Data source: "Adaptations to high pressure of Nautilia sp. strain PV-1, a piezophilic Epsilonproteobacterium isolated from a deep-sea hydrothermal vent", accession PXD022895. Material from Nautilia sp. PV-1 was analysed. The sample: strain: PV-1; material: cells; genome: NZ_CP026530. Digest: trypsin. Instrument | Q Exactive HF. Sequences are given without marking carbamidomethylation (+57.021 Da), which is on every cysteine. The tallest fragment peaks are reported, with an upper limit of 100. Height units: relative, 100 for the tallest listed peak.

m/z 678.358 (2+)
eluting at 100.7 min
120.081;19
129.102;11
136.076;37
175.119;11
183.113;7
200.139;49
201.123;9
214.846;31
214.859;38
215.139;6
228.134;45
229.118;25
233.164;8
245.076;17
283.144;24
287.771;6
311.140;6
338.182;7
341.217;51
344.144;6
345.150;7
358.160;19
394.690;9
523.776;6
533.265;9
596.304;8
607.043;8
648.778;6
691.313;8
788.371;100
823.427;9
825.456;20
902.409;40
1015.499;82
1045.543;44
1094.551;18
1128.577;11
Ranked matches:
- NLILNPGEVCAR - almost certain, 99%
Modifications: only the fixed ones
Chemical formula: C57H98N18O18S
Cleavages seen: 6 of 11
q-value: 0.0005
From protein: Phosphoesterase (NAMH_0111, B9L7E0)
Observed mass: 1354.701 Da
Order not fixed by the main ion series: N1-L2, G7-A11
Peak assignments:
y7 788.371
y9 1015.499
b3 341.217
a2 200.139
b2 228.134
y8 902.409
internal EV 229.118
y1 175.119
y10 1128.577
internal EV-CO 201.123
y7^2 394.690
y6 691.313